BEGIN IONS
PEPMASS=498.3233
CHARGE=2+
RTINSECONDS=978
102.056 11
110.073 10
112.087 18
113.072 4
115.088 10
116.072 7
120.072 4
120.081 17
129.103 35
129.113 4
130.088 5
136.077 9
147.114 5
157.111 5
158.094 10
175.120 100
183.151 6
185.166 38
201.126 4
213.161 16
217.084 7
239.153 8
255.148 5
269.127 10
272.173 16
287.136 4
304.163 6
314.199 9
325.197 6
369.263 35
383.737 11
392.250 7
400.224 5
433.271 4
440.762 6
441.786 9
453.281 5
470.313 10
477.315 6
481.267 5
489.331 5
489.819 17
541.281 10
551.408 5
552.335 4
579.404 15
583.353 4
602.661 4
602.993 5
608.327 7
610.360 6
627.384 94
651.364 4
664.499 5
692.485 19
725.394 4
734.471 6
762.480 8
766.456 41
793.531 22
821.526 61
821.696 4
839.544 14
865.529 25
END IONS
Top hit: IVRPLLER (prob. 0.99)
PTMs: none; Calculated monoisotopic mass: 994.6287 Da; Backbone bonds with an ion: 6 of 7; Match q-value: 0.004; Protein: GntR family transcriptional regulator (SAMN02745219_03013, A0A1M6KZK0); Measured neutral mass: 994.632 Da; Residues whose order the peaks leave open: P4-L5
Fragment assignments:
ion	m/z
y1	175.120
y5	627.384
b7	821.526
y6-NH3	766.456
a2	185.166
b3	369.263
y7-NH3	865.529
a7	793.531
b6	692.485
immonium R-NH3	112.087
p-NH3(2+)	489.819
b2	213.161
b5	579.404
y6-NH3(2+)	383.737
immonium E	102.056
y1-NH3	158.094
y5(2+)	314.199
y7(2+)	441.786
y6(2+)	392.250
y2	304.163
y5-NH3	610.360
y3-NH3	400.224
a5	551.408
y1-H2O	157.111
y7-NH3(2+)	433.271
immonium R	129.113
y2-NH3	287.136

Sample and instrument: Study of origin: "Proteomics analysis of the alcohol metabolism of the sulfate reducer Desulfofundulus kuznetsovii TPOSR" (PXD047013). The sample was taken from Desulfofundulus sp. TPOSR. Sample conditions: strain: TPOSR (DSM 110707); genome: GCF_011393055.1; material: cells; treatment: lactate (20 mM) as electron donor; time: mid-exponential phase. Proteolysis was carried out with trypsin. The fragmentation method was HCD, and the measurements were made on Orbitrap Exploris 480.